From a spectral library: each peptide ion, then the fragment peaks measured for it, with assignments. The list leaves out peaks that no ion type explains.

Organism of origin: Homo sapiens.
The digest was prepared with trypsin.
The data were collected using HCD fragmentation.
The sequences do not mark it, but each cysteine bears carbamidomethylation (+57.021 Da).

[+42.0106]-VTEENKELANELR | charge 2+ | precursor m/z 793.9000
175.1182,16 [y1+] 213.0857,3 [internal TE-H2O] 215.1370,5 [a2+]
225.1216,28 [b2-H2O+] 231.0963,2 [internal TE] 243.1320,3 [b2+]
288.2013,29 [y2+] 354.1669,8 [b3-H2O+] 373.1325,2 [internal EEN]
417.2405,3 [y3+] 501.2158,3 [b4+] 531.2849,13 [y4+]
599.3005,3 [y10-H2O++] 602.3242,27 [y5+] 608.3089,4 [y10++]
663.8313,3 [y11-H2O++] 672.8384,9 [y11++] 714.8518,3 [y12-NH3++]
715.4084,39 [y6+] 723.3553,10 [y12++] 726.3219,4 [b6-NH3+]
784.8929,100 [precursor-H2O++] 826.4371,8 [y7-H2O+] 827.4114,3 [y7-NH3+]
844.4429,64 [y7+] 854.3913,10 [b7-H2O+] 872.4047,3 [b7+]
972.5504,19 [y8+] 1069.5436,4 [y9-NH3+] 1086.5756,23 [y9+]
1215.6263,16 [y10+] 1327.6376,10 [y11-NH3+] 1344.6704,34 [y11+]
1445.6858,5 [y12+]
Confidence in the match: probable, 90%

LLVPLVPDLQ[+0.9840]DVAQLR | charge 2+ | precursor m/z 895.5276
101.0717,9 [Q immonium] 175.1185,24 [y1+] 199.1800,29 [a2+]
227.1752,35 [b2+] 288.2030,6 [y2+] 310.2121,34 [internal LVP]
326.1732,6 [internal PDL] 423.2986,9 [b4+] 578.3047,9 [y10++]
586.3640,16 [y5+] 830.4282,6 [y7+] 943.5197,8 [y8+]
1155.6022,100 [y10+] 1464.7914,20 [y13+]
Confidence in the match: probable, 95%

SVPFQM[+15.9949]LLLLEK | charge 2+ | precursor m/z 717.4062
120.0807,1 [F immonium] 129.1020,4 [y1-H2O+] 130.0857,2 [y1-NH3+]
147.1127,8 [y1+] 159.1124,21 [a2+] 187.1065,6 [b2+]
217.1328,21 [internal PF-CO] 243.1311,1 [internal LE] 245.1276,12 [internal PF]
258.1436,6 [y2-H2O+] 276.1551,8 [y2+] 373.1839,10 [internal PFQ]
389.2380,10 [y3+] 493.2890,1 [y8-H2O++] 502.3230,8 [y4+]
520.2196,5 [internal PFQM[+15.9949]] 575.8270,6 [y9++] 592.3586,13 [y10-CH4SO++]
615.4092,3 [y5+] 615.8425,4 [y10-NH3++] 624.3552,100 [y10++]
633.3026,4 [internal PFQM[+15.9949]L] 728.4912,4 [y6+] 746.3911,7 [internal PFQM[+15.9949]LL]
875.5247,10 [y7+] 939.5831,6 [y8-CH4SO+] 986.5571,4 [y8-NH3+]
1003.5781,13 [y8+] 1150.6461,8 [y9+] 1183.7042,5 [y10-CH4SO+]
1247.7024,8 [y10+]
Confidence in the match: secure, 99%